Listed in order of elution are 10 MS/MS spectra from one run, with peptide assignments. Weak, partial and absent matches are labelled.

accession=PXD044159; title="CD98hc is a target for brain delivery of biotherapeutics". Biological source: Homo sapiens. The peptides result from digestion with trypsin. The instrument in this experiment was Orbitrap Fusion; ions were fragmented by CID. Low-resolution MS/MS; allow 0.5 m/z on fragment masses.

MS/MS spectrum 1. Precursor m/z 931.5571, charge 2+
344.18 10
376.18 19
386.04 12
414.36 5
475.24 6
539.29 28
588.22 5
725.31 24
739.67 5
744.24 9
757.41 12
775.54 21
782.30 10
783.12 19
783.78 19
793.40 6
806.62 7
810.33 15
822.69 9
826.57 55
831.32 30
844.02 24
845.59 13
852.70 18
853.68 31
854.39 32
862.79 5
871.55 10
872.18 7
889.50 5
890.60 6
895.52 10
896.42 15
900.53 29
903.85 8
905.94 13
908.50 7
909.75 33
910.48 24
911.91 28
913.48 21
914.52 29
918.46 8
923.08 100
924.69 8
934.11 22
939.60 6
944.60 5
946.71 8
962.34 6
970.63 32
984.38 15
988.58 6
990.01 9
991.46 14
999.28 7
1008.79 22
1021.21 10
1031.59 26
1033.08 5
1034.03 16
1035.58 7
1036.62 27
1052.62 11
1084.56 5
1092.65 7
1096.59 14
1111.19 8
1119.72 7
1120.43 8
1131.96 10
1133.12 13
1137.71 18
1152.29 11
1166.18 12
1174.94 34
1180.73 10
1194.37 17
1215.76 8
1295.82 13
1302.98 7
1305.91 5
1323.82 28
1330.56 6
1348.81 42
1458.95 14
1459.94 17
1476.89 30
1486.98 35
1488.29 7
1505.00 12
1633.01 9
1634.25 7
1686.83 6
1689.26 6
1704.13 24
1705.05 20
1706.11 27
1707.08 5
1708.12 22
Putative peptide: (+229.16)-RQPQAIITWYK(+229.16) - 0.99
Precursor mass error: +0.9 ppm
Bonds covered: 9 of 10
Species: Homo sapiens
What each peak is:
376.18  y1
539.29  y2
725.31  y3
826.57  y4
939.60  y5
1052.62  y6
1348.81  y9
1476.89  y10
739.67  b4
810.33  b5
1036.62  b7
1137.71  b8
1323.82  b9
1486.98  b10
1035.58  y6-NH3
1459.94  y10-NH3
793.40  b5-NH3
1119.72  b8-H2O
1305.91  b9-H2O
1458.95  y10-H2O or a10

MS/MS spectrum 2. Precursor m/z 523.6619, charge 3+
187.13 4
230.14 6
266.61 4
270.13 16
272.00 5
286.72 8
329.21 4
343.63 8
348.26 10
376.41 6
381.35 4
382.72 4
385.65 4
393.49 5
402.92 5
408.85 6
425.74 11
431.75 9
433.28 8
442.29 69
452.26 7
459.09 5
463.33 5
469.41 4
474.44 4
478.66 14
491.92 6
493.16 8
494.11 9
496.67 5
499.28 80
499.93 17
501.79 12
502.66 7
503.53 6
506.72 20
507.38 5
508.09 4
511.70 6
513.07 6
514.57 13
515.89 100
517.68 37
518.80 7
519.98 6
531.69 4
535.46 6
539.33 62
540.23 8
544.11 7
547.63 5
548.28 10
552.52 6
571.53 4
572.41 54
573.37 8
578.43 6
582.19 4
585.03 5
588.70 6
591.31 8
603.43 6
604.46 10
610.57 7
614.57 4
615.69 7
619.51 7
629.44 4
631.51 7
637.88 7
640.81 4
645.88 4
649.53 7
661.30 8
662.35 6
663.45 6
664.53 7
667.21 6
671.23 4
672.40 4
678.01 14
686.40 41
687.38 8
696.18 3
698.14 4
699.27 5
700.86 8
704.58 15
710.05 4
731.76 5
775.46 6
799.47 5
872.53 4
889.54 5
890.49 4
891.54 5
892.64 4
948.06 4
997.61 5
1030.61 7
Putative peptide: TLK(+229.16)PTLFPAVPR - 0.99
Precursor mass error: -0.9 ppm
Bonds covered: 6 of 11
Species: Homo sapiens
What each peak is:
442.29  y4
539.33  y5
270.13  y5^2
686.40  y6
343.63  y6^2
799.47  y7
997.61  y9
499.28  y9^2
678.01  y10^2
572.41  b3
286.72  b3^2
1030.61  b7
515.89  b7^2
433.28  b6-H2O^2
187.13  a2
517.68  parent-H2O^3
540.23  y5 isotope
573.37  b3 isotope
687.38  y6 isotope

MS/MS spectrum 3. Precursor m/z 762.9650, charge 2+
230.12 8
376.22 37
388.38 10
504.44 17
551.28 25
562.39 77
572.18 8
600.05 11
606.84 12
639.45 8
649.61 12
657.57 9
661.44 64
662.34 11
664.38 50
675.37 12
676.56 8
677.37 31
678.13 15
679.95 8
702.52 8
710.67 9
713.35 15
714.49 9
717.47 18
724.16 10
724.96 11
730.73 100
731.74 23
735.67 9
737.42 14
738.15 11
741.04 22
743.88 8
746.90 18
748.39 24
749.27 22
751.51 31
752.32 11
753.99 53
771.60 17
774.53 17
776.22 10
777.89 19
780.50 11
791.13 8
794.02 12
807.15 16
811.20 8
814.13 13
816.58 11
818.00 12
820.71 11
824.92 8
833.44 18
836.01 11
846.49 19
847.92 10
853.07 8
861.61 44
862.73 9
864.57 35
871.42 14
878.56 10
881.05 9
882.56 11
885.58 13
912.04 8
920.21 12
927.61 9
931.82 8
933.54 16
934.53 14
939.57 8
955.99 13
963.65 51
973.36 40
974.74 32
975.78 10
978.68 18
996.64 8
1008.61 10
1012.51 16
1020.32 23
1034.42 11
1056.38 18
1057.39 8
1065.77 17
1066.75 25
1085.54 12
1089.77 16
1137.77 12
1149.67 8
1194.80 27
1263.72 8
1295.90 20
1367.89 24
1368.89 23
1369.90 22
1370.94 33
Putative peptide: (+229.16)-TGYLSIVWK(+229.16) - 0.99
Precursor mass error: +2.4 ppm
Bonds covered: 8 of 8
Species: Homo sapiens
What each peak is:
376.22  y1
562.39  y2
661.44  y3
774.53  y4
861.61  y5
974.74  y6
1137.77  y7
1194.80  y8
388.38  b2
551.28  b3
664.38  b4
751.51  b5
864.57  b6
963.65  b7
1149.67  b8
846.49  b6-H2O
753.99  parent-H2O^2
662.34  y3 isotope
752.32  b5 isotope
862.73  y5 isotope
975.78  y6 isotope

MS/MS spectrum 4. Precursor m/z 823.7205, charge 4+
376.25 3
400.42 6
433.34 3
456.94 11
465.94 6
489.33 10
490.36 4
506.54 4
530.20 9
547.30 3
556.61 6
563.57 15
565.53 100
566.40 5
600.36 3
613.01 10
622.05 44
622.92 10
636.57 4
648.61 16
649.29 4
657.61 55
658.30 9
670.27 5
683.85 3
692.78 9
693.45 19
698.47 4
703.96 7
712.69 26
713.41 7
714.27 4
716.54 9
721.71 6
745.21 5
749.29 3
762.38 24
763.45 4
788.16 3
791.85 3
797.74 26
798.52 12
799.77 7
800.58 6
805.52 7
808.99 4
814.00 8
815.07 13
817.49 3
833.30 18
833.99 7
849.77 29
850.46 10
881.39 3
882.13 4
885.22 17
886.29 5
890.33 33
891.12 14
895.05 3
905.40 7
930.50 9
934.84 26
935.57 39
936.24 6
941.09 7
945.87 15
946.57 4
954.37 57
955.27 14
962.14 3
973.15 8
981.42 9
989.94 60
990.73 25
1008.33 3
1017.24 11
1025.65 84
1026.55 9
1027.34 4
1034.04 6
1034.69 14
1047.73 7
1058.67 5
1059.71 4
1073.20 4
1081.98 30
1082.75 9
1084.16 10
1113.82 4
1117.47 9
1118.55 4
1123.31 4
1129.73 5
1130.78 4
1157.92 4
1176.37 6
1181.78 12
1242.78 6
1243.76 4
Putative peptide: (+229.16)-QTASVTLQAIAAQNAAVQ(+0.98)AVNAHSNILK(+229.16) - 0.55; (+229.16)-QTASVTLQAIAAQNAAVQAVN(+0.98)AHSNILK(+229.16) - 0.10; (+229.16)-QTASVTLQAIAAQNAAVQAVNAHSN(+0.98)ILK(+229.16) - 0.05; (+229.16)-QTASVTLQAIAAQNAAVQAVNAHSNILK(+229.16) picked at isotope +1 - 0.05; something unlisted - 0.25
What each peak is (first sequence):
376.25  y1
489.33  y2
563.57  y8^2
833.30  y14^2
890.33  y15^2
954.37  y16^2
1025.65  y18^2
1081.98  y19^2
1117.47  y20^2
1181.78  y21^2
530.20  b3
817.49  b6
930.50  b7
1058.67  b8
1129.73  b9
565.53  b9^2
1242.78  b10
622.05  b10^2
657.61  b11^2
814.00  b14^2
849.77  b15^2
885.22  b16^2
934.84  b17^2
1034.69  b19^2
1084.16  b20^2
600.36  b4-NH3
716.54  y4 or b5
989.94  y17^2 or b18-H2O^2
490.36  y2 isotope
1059.71  b8 isotope
1130.78  b9 isotope
1243.76  b10 isotope

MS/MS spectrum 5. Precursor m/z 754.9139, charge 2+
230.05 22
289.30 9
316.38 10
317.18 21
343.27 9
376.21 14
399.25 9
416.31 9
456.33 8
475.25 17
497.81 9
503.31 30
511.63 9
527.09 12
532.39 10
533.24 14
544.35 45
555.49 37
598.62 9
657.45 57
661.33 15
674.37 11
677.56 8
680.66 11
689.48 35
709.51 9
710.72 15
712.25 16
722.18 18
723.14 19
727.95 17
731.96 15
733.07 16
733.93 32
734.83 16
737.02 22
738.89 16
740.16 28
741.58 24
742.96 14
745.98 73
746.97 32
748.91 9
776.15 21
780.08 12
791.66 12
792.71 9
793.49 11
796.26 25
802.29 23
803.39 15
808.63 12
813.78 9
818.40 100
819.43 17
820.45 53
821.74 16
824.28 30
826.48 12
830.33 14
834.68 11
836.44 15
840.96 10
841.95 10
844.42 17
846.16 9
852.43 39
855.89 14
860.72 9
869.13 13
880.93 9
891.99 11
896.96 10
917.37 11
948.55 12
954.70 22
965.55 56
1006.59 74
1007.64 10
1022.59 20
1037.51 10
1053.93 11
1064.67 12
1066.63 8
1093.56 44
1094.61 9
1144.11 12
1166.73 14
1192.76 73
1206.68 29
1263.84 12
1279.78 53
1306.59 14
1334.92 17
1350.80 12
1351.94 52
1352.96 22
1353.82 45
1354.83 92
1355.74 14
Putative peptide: (+229.16)-SWWYIGALGAR - 0.99
Precursor mass error: -0.4 ppm
Bonds covered: 8 of 10
Species: Homo sapiens
What each peak is:
416.31  y4
544.35  y6
657.45  y7
820.45  y8
1006.59  y9
1192.76  y10
317.18  b1
503.31  b2
689.48  b3
852.43  b4
965.55  b5
1022.59  b6
1093.56  b7
1206.68  b8
399.25  y4-NH3
289.30  a1
475.25  a2
661.33  a3
745.98  parent-H2O^2
1007.64  y9 isotope
1094.61  b7 isotope

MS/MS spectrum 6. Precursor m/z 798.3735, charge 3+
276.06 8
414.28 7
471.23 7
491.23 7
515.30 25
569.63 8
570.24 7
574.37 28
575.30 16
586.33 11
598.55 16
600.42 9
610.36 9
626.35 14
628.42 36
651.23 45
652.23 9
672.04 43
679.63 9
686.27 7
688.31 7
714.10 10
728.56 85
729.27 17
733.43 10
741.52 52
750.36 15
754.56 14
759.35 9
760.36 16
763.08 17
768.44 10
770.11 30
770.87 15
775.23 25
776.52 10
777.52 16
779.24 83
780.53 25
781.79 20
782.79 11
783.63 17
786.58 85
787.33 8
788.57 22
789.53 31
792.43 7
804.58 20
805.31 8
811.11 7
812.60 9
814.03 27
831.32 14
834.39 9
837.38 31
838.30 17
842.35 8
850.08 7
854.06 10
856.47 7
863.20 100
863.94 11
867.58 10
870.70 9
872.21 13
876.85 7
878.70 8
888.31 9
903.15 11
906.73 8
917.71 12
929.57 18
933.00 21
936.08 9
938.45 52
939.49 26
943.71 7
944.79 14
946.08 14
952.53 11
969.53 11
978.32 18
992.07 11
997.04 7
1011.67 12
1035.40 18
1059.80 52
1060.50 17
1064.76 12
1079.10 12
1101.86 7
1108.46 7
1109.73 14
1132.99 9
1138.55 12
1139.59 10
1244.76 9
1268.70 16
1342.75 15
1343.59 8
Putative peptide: (+229.16)-AC(+57.02)LPC(+57.02)FC(+57.02)FGITSVC(+57.02)QSTR - 0.90
Precursor mass error: -0.5 ppm
Bonds covered: 12 of 17
Species: Homo sapiens
What each peak is:
276.06  y2
491.23  y4
651.23  y5
750.36  y6
837.38  y7
938.45  y8
1108.46  y10
628.42  y11^2
781.79  y13^2
574.37  b3
831.32  b5
978.32  b6
1138.55  b7
1342.75  b9
672.04  b9^2
728.56  b10^2
779.24  b11^2
872.21  b13^2
1059.80  b16^2
863.20  b13-H2O^2
792.43  parent-H2O^3
652.23  y5 isotope
838.30  y7 isotope
939.49  y8 isotope
1139.59  b7 isotope
1343.59  b9 isotope

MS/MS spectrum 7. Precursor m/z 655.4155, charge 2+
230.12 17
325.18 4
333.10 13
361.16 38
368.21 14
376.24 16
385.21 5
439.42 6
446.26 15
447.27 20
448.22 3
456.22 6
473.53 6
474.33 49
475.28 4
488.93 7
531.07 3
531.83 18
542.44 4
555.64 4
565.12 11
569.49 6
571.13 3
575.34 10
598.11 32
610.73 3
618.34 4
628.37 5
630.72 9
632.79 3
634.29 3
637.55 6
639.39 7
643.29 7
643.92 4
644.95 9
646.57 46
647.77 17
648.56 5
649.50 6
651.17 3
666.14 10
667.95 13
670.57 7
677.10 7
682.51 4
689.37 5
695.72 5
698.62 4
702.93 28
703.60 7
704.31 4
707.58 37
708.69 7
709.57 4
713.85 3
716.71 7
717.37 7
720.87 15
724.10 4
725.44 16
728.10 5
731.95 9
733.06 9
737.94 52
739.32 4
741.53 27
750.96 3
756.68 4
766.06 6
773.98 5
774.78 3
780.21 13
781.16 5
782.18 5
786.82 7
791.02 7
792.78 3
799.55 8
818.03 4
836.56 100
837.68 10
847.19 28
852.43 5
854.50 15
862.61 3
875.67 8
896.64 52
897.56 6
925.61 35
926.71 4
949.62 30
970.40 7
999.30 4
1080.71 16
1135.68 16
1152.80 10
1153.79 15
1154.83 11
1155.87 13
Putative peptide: (+229.16)-MLPGLLAPLR - 0.99
Precursor mass error: +0.8 ppm
Bonds covered: 7 of 9
Species: Homo sapiens
What each peak is:
385.21  y3
682.51  y6
836.56  y8
949.62  y9
361.16  b1
474.33  b2
628.37  b4
741.53  b5
854.50  b6
925.61  b7
1135.68  b9
368.21  y3-NH3
446.26  a2
646.57  parent-H2O^2
837.68  y8 isotope
926.71  b7 isotope

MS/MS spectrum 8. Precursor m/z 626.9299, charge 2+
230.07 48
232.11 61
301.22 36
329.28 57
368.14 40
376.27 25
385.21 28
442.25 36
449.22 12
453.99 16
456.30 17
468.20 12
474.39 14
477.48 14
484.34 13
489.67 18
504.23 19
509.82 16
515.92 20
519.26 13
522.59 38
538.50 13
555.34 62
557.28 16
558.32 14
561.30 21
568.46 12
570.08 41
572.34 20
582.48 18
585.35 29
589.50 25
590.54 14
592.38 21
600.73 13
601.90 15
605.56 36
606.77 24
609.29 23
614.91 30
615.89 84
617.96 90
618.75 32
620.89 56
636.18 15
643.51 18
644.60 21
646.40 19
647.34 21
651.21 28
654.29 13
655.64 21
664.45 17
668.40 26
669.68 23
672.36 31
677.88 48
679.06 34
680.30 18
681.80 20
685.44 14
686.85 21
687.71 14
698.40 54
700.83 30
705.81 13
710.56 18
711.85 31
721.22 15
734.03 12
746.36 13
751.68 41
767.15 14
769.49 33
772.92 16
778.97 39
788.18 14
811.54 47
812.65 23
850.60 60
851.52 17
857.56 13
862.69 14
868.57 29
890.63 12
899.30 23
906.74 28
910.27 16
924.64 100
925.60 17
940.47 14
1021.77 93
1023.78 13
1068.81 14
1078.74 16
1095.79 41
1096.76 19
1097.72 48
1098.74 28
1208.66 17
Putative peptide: (+229.16)-VLILTVPLR - 0.99
Precursor mass error: -2.3 ppm
Bonds covered: 7 of 8
Species: Homo sapiens
What each peak is:
385.21  y3
484.34  y4
585.35  y5
698.40  y6
811.54  y7
924.64  y8
329.28  b1
442.25  b2
555.34  b3
668.40  b4
769.49  b5
868.57  b6
1078.74  b8
850.60  b6-H2O
301.22  a1
617.96  parent-H2O^2
812.65  y7 isotope
851.52  b6-H2O isotope
925.60  y8 isotope

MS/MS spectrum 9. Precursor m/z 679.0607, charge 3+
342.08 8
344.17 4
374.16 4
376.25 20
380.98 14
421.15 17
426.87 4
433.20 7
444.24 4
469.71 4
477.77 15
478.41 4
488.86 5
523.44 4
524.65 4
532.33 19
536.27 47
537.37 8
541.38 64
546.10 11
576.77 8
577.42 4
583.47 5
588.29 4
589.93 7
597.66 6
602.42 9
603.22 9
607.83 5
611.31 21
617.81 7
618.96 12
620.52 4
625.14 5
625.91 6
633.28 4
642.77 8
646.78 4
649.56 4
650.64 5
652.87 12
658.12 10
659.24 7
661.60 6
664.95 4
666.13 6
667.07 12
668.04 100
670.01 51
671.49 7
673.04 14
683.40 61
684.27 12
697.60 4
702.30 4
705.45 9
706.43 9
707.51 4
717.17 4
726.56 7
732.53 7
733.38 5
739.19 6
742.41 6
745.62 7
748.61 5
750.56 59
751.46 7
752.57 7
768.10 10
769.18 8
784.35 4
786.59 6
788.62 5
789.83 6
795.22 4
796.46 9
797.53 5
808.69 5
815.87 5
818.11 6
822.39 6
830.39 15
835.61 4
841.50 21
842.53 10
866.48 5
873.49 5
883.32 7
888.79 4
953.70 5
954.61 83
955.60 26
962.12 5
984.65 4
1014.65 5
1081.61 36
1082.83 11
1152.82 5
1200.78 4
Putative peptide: (+229.16)-PQSSLVIPTSLFC(+57.02)K(+229.16) - 0.99
Precursor mass error: +0.7 ppm
Bonds covered: 8 of 13
Species: Homo sapiens
What each peak is:
376.25  y1
536.27  y2
683.40  y3
796.46  y4
1081.61  y7
541.38  y7^2
742.41  b5
841.50  b6
954.61  b7
477.77  b7^2
576.77  b9^2
750.56  b12^2
830.39  b13^2
866.48  y5-NH3
532.33  y7-H2O^2
668.04  b11-H2O^2
611.31  b4-H2O or b10-H2O^2
673.04  parent-H2O^3
537.37  y2 isotope
684.27  y3 isotope
797.53  y4 isotope
842.53  b6 isotope
955.60  b7 isotope

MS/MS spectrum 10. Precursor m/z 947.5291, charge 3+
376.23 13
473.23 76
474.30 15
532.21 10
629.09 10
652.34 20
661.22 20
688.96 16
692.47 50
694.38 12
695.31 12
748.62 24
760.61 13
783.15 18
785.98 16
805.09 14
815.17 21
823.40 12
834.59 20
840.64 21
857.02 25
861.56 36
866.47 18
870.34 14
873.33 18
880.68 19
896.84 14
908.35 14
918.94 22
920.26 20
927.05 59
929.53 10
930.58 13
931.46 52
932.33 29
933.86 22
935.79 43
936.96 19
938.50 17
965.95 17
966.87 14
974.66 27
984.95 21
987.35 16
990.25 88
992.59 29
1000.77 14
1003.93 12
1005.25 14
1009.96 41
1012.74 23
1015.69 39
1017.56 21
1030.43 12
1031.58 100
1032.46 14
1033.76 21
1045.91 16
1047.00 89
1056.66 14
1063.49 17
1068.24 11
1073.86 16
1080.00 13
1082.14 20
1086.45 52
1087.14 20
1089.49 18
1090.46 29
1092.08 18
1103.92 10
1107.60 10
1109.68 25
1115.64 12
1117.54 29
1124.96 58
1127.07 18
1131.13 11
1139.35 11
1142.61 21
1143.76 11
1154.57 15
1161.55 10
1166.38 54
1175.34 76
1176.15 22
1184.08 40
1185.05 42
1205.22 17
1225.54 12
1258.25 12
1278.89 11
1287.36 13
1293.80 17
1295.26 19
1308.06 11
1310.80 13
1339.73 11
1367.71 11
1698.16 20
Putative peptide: (+229.16)-FLHMLSN(+0.98)PVDLSNPAIISSTPK(+229.16) - 0.70; (+229.16)-FLHMLSNPVDLSN(+0.98)PAIISSTPK(+229.16) - 0.10; (+229.16)-FLHMLSNPVDLSNPAIISSTPK(+229.16) picked at isotope +1 - 0.10
Either deamidation, or the instrument picked a heavier isotope.
Species: Homo sapiens
What each peak is (first sequence):
376.23  y1
473.23  y2
748.62  y5
861.56  y6
974.66  y7
629.09  y10^2
1107.60  y19^2
1047.00  b17^2
1185.05  b20^2
1056.66  b7-NH3
1367.71  b10-NH3
1142.61  y9 or a8
474.30  y2 isotope